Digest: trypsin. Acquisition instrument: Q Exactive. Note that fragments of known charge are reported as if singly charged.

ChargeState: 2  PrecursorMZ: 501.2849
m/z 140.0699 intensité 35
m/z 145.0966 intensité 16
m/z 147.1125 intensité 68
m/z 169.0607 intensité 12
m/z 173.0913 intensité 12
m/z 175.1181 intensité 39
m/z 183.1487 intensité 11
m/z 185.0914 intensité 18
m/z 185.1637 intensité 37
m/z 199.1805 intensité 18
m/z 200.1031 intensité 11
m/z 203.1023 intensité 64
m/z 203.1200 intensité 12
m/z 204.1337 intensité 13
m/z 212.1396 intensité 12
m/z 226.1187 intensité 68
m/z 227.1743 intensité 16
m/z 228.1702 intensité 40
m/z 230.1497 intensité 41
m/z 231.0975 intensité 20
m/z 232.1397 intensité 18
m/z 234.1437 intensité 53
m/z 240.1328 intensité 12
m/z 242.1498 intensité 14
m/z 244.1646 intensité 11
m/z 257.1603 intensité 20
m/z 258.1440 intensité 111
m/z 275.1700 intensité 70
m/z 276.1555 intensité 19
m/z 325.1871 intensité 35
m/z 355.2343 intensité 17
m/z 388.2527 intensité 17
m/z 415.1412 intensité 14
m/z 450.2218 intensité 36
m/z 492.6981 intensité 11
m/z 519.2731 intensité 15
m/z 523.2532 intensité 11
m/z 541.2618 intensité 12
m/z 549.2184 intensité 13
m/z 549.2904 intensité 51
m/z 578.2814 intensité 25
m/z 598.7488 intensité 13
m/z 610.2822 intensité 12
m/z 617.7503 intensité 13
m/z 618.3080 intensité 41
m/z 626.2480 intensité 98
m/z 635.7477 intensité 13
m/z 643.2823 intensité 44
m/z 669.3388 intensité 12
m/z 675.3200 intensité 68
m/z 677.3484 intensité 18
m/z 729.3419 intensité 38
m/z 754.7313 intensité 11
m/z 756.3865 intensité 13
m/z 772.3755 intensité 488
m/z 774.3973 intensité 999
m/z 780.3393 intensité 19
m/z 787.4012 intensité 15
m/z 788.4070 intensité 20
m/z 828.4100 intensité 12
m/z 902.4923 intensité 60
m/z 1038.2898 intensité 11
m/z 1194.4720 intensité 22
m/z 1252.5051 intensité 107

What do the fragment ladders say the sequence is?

The precursor sits at m/z 501.2849 with charge 2+, so the neutral mass is 1000.555 Da.

Starting from water plus a proton (19.018), the y series reads from the C-terminus:
y1 147.1125: +128.0947 = K
y2 234.1437: +87.0312 = S
y4 450.2218: +216.0781 = a gap (could be C + L/I, or D + T, or E + S, in either order)
y5 549.2904: +99.0686 = V
y6 677.3484: +128.0580 = Q
y7 774.3973: +97.0489 = P
y8 902.4923: +128.0950 = K
What is left from the last y ion to MH+: 99.07 = V

That gives VKPQV(216.0781 Da)SK; these steps do not settle the rest.

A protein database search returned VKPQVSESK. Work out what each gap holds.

216.0781 Da is SE, whose residues add up to 216.075.
Peptide mass: 1000.555 Da (calculated).

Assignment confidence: 99%
Peak identities:
147.11	y1
226.12	int(PQ)
228.17	b2
234.14	y2
325.19	int(PQV)
450.22	y4
541.26	int(PQVSE)
549.29	y5
677.35	y6
756.39	y7-H2O
774.40	y7
902.49	y8